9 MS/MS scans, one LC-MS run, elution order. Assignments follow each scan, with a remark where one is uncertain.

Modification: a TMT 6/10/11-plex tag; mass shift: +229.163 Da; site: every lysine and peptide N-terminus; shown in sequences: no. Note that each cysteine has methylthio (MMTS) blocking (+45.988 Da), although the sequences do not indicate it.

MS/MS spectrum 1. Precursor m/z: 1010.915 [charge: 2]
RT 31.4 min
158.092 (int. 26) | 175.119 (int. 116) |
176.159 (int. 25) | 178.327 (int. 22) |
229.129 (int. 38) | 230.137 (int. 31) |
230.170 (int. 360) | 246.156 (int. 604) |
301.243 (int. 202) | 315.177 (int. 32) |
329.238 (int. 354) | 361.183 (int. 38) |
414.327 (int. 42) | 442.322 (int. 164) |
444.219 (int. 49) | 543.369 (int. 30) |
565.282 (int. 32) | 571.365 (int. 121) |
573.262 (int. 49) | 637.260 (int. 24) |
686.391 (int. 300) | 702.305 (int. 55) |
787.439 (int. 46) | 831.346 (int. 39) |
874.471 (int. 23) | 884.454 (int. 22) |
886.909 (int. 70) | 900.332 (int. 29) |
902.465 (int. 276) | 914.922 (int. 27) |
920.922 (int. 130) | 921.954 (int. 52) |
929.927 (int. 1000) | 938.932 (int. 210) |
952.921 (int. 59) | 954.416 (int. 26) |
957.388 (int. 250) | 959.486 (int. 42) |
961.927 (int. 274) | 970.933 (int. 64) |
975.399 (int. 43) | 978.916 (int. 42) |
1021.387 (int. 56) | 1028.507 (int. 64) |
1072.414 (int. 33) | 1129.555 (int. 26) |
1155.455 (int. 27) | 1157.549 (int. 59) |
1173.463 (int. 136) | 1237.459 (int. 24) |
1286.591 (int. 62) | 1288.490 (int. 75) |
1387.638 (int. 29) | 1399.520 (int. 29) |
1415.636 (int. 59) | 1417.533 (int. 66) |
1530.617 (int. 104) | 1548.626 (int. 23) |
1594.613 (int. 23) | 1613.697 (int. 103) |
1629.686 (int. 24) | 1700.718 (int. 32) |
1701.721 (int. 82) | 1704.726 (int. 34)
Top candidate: VIEN[Deamidated]T[Phospho]DGSEEEM[Oxidation]DAR
Confidence: high, 85%
Other possibilities: something unlisted - very low, 15%
Modifications: deamidation on N4, phosphorylation on T5 and oxidation on M12
Share of listed intensity explained: 51%
Taxon: Mus musculus
Stretches of unproven order: T5-E10, E11-M12
Identified fragments: 158.092 [y1-NH3], 175.119 [y1], 229.129 [y2-NH3], 230.170 [cleaved tag], 246.156 [y2], 301.243 [a1], 329.238 [b1], 361.183 [y3], 414.327 [a2], 442.322 [b2], 444.219 [y4-CH4SO], 543.369 [a3], 571.365 [b3], 573.262 [y5-CH4SO], 637.260 [y5], 686.391 [b4], 702.305 [y6-CH4SO], 831.346 [y7-CH4SO], 884.454 [b6-H3PO4], 961.927 [parent-H3PO4^2+], 975.399 [y9-CH4SO], 978.916 [parent-CH4SO^2+], 1021.387 [y9-H2O], 1028.507 [b8-H3PO4], 1157.549 [b9-H3PO4], 1237.459 [y11-H3PO4], 1286.591 [b10-H3PO4], 1415.636 [b11-H3PO4], 1594.613 [y14-H3PO4]

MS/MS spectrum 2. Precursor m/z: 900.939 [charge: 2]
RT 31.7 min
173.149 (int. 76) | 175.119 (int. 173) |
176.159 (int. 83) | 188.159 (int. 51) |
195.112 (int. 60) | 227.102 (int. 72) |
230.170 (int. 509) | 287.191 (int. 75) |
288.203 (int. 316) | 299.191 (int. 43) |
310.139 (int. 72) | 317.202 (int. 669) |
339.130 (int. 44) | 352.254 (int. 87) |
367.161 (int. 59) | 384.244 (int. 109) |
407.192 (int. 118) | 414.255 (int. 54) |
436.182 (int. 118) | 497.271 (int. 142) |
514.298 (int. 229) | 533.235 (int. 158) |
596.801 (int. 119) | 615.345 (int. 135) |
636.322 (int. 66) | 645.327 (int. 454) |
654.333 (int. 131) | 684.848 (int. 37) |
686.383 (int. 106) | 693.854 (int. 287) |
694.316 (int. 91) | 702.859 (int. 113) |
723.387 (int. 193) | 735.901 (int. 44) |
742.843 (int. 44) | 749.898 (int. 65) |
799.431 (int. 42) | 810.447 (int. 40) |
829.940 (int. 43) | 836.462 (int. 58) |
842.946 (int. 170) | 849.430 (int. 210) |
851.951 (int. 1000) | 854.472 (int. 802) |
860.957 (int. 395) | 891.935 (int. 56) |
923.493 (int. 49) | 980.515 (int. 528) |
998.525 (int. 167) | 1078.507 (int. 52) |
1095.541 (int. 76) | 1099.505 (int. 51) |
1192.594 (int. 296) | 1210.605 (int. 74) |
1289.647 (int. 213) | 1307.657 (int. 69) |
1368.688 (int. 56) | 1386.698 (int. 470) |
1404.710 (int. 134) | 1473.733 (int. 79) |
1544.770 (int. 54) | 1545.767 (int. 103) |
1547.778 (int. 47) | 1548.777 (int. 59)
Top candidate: SPPPDGS[Phospho]PAATPEIR
Confidence: very high, 99%
Modifications: phosphorylation on S7
Share of listed intensity explained: 72%
Taxon: Mus musculus
Termini: one end was not made by the enzyme
Stretches of unproven order: P3-D5, G6-S7, P8-A9, P12-E13
Identified fragments: 175.119 [y1], 195.112 [internal PP], 227.102 [internal PE], 230.170 [cleaved tag], 288.203 [y2], 310.139 [internal PPD], 317.202 [b1], 367.161 [internal PPDG], 407.192 [internal PPPD], 414.255 [b2], 497.271 [y4-NH3], 514.298 [y4], 596.801 [y12-H3PO4^2+], 615.345 [y5], 645.327 [y13-H3PO4^2+], 686.383 [y6], 693.854 [y14-H3PO4^2+], 694.316 [y13^2+], 723.387 [b5], 742.843 [y14^2+], 836.462 [y8-H2O], 849.430 [b7-H3PO4], 851.951 [parent-H3PO4^2+], 854.472 [y8], 891.935 [parent-H2O^2+], 923.493 [y9-H3PO4], 980.515 [y10-H3PO4], 1095.541 [y11-H3PO4], 1192.594 [y12-H3PO4], 1289.647 [y13-H3PO4], 1386.698 [y14-H3PO4]

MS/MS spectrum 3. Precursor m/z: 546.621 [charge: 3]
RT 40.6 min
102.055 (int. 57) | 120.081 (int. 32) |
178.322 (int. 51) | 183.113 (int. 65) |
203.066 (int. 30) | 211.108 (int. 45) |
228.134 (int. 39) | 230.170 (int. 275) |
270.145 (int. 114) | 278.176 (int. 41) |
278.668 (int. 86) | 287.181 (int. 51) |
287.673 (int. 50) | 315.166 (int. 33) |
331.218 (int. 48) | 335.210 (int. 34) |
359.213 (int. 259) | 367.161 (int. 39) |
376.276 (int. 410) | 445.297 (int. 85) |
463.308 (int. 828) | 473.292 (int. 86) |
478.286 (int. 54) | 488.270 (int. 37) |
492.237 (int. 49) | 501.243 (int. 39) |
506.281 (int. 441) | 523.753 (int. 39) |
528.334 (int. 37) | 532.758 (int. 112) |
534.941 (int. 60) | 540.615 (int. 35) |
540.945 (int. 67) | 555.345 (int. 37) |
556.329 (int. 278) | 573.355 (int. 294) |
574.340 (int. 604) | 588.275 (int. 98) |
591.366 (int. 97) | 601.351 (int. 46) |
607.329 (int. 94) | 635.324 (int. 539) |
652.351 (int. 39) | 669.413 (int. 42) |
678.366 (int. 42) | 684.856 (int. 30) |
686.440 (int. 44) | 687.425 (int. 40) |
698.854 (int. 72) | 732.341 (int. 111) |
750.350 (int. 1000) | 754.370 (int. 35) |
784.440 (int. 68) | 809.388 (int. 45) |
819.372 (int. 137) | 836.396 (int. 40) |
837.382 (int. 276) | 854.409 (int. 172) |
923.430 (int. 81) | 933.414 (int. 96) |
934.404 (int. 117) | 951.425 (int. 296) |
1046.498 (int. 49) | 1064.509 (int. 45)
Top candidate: no peptide assigned

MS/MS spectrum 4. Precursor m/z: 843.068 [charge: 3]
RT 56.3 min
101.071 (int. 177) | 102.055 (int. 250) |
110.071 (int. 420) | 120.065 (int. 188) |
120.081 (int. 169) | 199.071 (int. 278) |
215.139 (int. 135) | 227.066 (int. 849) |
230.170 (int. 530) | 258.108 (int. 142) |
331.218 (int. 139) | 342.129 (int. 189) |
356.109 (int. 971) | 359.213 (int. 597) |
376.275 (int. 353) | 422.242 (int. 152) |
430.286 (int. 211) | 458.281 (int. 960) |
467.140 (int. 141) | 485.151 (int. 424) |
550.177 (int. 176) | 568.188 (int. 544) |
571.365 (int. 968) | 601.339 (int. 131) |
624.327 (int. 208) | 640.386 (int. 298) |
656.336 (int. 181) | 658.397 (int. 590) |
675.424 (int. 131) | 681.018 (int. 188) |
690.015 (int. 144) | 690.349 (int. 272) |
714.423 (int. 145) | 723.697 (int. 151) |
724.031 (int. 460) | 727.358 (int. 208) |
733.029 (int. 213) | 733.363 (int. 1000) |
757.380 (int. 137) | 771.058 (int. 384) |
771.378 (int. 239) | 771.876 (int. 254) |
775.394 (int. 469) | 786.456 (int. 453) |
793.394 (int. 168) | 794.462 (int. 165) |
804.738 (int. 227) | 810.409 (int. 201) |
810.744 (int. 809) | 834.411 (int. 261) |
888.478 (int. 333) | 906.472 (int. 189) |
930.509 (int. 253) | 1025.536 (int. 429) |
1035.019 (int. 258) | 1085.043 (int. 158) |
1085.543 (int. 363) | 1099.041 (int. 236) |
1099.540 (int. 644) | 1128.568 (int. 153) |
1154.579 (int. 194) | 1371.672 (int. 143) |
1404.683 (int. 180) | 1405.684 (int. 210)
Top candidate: EVLSQGSES[Phospho]FEHIREQELT
Confidence: high, 85%
Other possibilities: EVLSQGS[Phospho]ESFEHIREQELT - very low, 10%
The peaks do not settle the modification site.
Modifications: phosphorylation on S9
Share of listed intensity explained: 45%
Taxon: Mus musculus
Termini: one end was not made by the enzyme
Stretches of unproven order: G6-S7, E8-F10, R14-L18
Identified fragments, taking the likeliest candidate: 101.071 [Imm-Q], 102.055 [y1-H2O], 110.071 [Imm-H], 120.065 [y1], 120.081 [Imm-F], 215.139 [y2-H2O], 230.170 [cleaved tag], 331.218 [a1], 359.213 [b1], 430.286 [a2], 458.281 [b2], 571.365 [b3], 640.386 [b4-H2O], 658.397 [b4], 757.380 [y6-H2O], 771.378 [b12-H3PO4^2+], 771.876 [b12-H3PO4^2+ M+1], 775.394 [y6], 786.456 [b5], 810.409 [parent-H3PO4^3+], 888.478 [y7], 930.509 [b7], 1025.536 [y8], 1099.041 [b17-H3PO4^2+], 1128.568 [b9-H3PO4], 1154.579 [y9], 1404.683 [b11-H3PO4], 1405.684 [b11-H3PO4 M+1]

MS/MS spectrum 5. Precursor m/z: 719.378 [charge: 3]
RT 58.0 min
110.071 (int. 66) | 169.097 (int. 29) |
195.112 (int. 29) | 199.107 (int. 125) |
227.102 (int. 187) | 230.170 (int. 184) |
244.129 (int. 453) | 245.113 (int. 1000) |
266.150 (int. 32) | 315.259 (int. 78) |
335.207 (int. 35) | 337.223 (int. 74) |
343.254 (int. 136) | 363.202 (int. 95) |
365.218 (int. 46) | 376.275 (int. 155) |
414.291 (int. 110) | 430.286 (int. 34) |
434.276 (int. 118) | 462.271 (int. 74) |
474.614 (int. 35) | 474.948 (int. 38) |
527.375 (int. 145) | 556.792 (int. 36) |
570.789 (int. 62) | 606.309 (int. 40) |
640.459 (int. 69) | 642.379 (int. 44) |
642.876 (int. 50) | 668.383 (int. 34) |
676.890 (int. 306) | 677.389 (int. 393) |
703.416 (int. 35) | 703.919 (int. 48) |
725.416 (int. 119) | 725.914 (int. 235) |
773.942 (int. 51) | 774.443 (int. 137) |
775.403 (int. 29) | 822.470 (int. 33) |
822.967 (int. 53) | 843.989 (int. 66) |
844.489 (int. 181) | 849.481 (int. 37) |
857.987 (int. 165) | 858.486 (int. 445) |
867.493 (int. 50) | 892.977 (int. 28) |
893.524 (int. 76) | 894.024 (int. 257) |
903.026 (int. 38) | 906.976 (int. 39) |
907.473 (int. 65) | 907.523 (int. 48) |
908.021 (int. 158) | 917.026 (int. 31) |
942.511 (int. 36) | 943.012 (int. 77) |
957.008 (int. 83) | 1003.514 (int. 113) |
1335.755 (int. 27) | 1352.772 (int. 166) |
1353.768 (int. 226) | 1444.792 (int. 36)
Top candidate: IAIITQREES[Phospho]PPPAVPE
Confidence: very high, 98%
Modifications: phosphorylation on S10
Share of listed intensity explained: 53%
Taxon: Mus musculus
Termini: one end was not made by the enzyme
Stretches of unproven order: T5-E9, S10-A14, P16-E17
Identified fragments: 227.102 [y2-H2O], 230.170 [cleaved tag], 245.113 [y2], 266.150 [internal PPA], 315.259 [a1], 343.254 [b1], 363.202 [internal PPPA], 365.218 [internal PPAV], 414.291 [b2], 462.271 [internal PPPAV], 527.375 [b3], 640.459 [b4], 642.379 [b9^2+], 642.876 [b9^2+ M+1], 676.890 [b10-H3PO4^2+], 677.389 [b10-H3PO4^2+ M+1], 725.416 [b11-H3PO4^2+], 773.942 [b12-H3PO4^2+], 775.403 [y8-H3PO4], 822.470 [b13-H3PO4^2+], 822.967 [b13-H3PO4^2+ M+1], 857.987 [b14-H3PO4^2+], 906.976 [b14^2+], 907.473 [b14^2+ M+1], 907.523 [b15-H3PO4^2+], 1352.772 [b10-H3PO4], 1353.768 [b10-H3PO4 M+1]

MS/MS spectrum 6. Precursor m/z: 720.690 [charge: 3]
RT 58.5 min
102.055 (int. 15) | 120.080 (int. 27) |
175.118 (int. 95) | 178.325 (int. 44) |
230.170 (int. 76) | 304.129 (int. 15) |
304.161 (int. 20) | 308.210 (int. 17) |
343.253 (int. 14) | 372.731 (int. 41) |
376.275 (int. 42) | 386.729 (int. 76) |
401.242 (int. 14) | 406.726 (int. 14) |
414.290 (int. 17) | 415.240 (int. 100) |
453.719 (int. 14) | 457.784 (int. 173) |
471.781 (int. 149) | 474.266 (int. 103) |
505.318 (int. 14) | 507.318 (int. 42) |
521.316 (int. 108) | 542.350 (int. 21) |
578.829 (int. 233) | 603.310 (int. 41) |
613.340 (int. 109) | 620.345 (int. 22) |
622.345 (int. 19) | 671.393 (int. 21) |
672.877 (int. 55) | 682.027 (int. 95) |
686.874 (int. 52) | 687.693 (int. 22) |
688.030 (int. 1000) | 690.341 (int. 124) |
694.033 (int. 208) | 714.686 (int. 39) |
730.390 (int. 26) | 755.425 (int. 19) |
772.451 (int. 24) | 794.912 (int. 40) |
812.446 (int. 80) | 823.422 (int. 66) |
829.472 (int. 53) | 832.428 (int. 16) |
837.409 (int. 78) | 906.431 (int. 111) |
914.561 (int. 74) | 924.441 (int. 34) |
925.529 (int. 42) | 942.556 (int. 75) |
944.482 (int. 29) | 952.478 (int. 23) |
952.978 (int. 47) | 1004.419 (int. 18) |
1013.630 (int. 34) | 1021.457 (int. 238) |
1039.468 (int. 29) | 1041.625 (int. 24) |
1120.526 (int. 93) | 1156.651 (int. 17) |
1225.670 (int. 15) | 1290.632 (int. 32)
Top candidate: RVGTEGLVDSFS[Phospho]Q[Deamidated]GLER
Confidence: high, 90%
Modifications: phosphorylation on S12 and deamidation on Q13
Share of listed intensity explained: 73%
Taxon: Mus musculus
Stretches of unproven order: R1-E5, F11-S12, G14-L15
Identified fragments: 102.055 [Imm-E], 120.080 [Imm-F], 175.118 [y1], 230.170 [cleaved tag], 304.161 [y2], 386.729 [b5^2+], 406.726 [b6-NH3^2+], 415.240 [b6^2+], 453.719 [y8-H3PO4^2+], 471.781 [b7^2+], 474.266 [y4], 521.316 [b8^2+], 578.829 [b9^2+], 603.310 [y5], 613.340 [b10-H2O^2+], 622.345 [b10^2+], 686.874 [b11-H2O^2+], 688.030 [parent-H3PO4^3+], 714.686 [parent-H2O^3+], 730.390 [b12-H3PO4^2+], 755.425 [b5-NH3], 772.451 [b5], 794.912 [b13-H3PO4^2+], 812.446 [b6-NH3], 823.422 [b14-H3PO4^2+], 829.472 [b6], 906.431 [y8-H3PO4], 914.561 [a7], 925.529 [b7-NH3], 942.556 [b7], 944.482 [b16-H3PO4^2+], 1013.630 [a8], 1021.457 [y9-H3PO4], 1041.625 [b8], 1120.526 [y10-H3PO4], 1156.651 [b9], 1225.670 [b10-H2O], 1290.632 [y12-H3PO4]

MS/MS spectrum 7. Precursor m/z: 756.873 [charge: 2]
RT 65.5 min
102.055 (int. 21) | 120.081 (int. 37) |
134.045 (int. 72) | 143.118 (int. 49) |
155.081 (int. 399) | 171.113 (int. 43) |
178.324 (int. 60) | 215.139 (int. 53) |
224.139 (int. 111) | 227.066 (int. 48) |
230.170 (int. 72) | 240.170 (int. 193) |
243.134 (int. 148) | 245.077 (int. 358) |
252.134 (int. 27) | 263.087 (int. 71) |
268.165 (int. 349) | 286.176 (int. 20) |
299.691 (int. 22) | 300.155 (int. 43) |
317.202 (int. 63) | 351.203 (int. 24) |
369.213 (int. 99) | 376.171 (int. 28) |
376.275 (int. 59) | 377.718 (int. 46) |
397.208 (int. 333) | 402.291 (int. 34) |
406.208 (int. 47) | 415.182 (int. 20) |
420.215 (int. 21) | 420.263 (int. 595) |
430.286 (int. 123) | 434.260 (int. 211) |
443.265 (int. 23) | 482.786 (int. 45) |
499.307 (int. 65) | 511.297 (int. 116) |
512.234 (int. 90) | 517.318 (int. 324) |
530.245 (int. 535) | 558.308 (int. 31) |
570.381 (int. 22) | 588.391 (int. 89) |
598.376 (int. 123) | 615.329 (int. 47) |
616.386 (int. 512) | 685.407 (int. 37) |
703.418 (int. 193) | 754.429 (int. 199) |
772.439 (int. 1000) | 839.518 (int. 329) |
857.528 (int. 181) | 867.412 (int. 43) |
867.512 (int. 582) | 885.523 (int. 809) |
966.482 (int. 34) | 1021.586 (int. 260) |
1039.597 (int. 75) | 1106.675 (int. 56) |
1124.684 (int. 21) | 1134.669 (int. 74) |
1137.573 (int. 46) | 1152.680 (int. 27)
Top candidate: SLSVSS[Phospho]LPGLED
Confidence: very high, 99%
Modifications: phosphorylation on S6
Share of listed intensity explained: 63%
Taxon: Mus musculus
Termini: one end was not made by the enzyme
Stretches of unproven order: S6-L7, P8-G9
Identified fragments: 102.055 [Imm-E], 134.045 [y1], 143.118 [internal GL-CO], 155.081 [internal PG], 171.113 [internal GL], 215.139 [internal LE-CO], 230.170 [cleaved tag], 243.134 [internal LE], 245.077 [y2-H2O], 263.087 [y2], 268.165 [internal LPG], 300.155 [internal GLE], 317.202 [b1], 376.171 [y3], 397.208 [internal PGLE], 402.291 [a2], 415.182 [y4-H2O], 430.286 [b2], 499.307 [b3-H2O], 512.234 [y5-H2O], 517.318 [b3], 530.245 [y5], 588.391 [a4], 598.376 [b4-H2O], 616.386 [b4], 685.407 [b5-H2O], 703.418 [b5], 772.439 [b6-H3PO4], 885.523 [b7-H3PO4], 1039.597 [b9-H3PO4], 1137.573 [b9], 1152.680 [b10-H3PO4]

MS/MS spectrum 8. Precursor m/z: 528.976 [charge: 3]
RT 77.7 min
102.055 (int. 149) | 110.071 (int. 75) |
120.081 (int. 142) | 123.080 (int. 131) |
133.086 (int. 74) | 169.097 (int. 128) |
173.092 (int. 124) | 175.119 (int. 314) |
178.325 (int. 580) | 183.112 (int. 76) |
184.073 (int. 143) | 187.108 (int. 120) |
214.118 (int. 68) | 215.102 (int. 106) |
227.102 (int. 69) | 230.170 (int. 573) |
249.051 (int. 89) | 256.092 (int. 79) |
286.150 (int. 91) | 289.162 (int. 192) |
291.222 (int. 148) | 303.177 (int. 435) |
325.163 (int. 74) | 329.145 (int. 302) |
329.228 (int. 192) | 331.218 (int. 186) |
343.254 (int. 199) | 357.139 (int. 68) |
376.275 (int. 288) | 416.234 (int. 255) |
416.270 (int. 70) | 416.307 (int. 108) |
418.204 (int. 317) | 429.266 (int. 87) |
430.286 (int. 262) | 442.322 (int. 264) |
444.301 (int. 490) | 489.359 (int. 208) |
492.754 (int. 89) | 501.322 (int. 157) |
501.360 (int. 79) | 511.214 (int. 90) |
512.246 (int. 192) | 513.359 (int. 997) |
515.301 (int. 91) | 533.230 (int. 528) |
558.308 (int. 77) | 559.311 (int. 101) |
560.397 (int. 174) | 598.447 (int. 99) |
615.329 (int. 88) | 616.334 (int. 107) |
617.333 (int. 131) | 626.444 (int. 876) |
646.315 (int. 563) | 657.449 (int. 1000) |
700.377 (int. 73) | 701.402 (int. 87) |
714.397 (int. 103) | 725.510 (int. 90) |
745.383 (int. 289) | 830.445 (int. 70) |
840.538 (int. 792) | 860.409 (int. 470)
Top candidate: LVAIVDVIDQ[Deamidated]NR
Confidence: high, 95%
Modifications: deamidation on Q10
Share of listed intensity explained: 46%
Stretches of unproven order: none
Identified fragments: 175.119 [y1], 187.108 [internal VD-CO], 215.102 [internal VD], 230.170 [cleaved tag], 289.162 [y2], 343.254 [b1], 418.204 [y3], 442.322 [b2], 513.359 [b3], 533.230 [y4], 598.447 [a4], 626.444 [b4], 646.315 [y5], 725.510 [b5], 745.383 [y6], 840.538 [b6], 860.409 [y7]

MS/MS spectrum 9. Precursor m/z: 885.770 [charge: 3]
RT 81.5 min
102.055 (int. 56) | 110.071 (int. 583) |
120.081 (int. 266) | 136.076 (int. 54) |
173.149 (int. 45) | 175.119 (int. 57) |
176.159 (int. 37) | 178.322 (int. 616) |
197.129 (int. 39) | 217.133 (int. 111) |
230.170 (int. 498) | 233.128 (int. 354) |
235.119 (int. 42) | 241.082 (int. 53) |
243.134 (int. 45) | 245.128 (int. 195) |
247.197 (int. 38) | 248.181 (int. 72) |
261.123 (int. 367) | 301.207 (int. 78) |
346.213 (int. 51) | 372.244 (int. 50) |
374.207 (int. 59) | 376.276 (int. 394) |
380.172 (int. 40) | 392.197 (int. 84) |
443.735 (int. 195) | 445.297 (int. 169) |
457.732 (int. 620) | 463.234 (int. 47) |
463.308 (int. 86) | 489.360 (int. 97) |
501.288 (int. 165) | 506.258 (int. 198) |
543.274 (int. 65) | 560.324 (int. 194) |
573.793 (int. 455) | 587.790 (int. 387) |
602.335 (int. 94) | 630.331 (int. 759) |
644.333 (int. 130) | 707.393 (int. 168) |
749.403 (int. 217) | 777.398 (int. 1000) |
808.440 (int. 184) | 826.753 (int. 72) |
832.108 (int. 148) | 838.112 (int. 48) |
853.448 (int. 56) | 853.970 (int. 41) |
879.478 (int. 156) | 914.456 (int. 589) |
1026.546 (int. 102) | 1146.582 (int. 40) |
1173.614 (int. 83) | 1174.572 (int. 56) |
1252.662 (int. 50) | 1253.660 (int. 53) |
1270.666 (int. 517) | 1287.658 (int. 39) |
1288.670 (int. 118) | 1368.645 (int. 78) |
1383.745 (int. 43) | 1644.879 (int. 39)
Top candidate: AAEEFHPYIPFFATFDS[Phospho]K
Confidence: very high, 99%
Modifications: phosphorylation on S17
Share of listed intensity explained: 78%
Taxon: Mus musculus
Termini: one end was not made by the enzyme
Stretches of unproven order: P10-D16
Identified fragments: 102.055 [Imm-E], 110.071 [Imm-H], 120.081 [Imm-F], 136.076 [Imm-Y], 217.133 [internal PF-CO], 230.170 [cleaved tag], 233.128 [internal PY-CO], 235.119 [internal HP], 245.128 [internal PF], 261.123 [internal PY], 301.207 [b1], 372.244 [b2], 374.207 [internal PYI], 376.276 [y1], 392.197 [internal PFF], 445.297 [y2-H3PO4], 457.732 [b6^2+], 463.234 [internal PFFA], 501.288 [b3], 506.258 [b7^2+], 543.274 [y2], 560.324 [y3-H3PO4], 587.790 [b8^2+], 602.335 [a4], 630.331 [b4], 644.333 [b9^2+], 707.393 [y4-H3PO4], 749.403 [a5], 777.398 [b5], 808.440 [y5-H3PO4], 879.478 [y6-H3PO4], 914.456 [b6], 1026.546 [y7-H3PO4], 1146.582 [a8], 1173.614 [y8-H3PO4], 1174.572 [b8], 1270.666 [y9-H3PO4], 1287.658 [b9], 1368.645 [y9], 1383.745 [y10-H3PO4]

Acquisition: The sample analysed here came from Mus musculus. Sample conditions: strain: C57BL/6J; material: quadriceps muscle; extract: TiO2 phosphopeptide enrichment (acetyl-lysine flow-through); sex: female; mixed groups: young, aged, aged + Corylin, pooled reference. Protein digestion was performed with trypsin. Spectra from Orbitrap Fusion Lumos.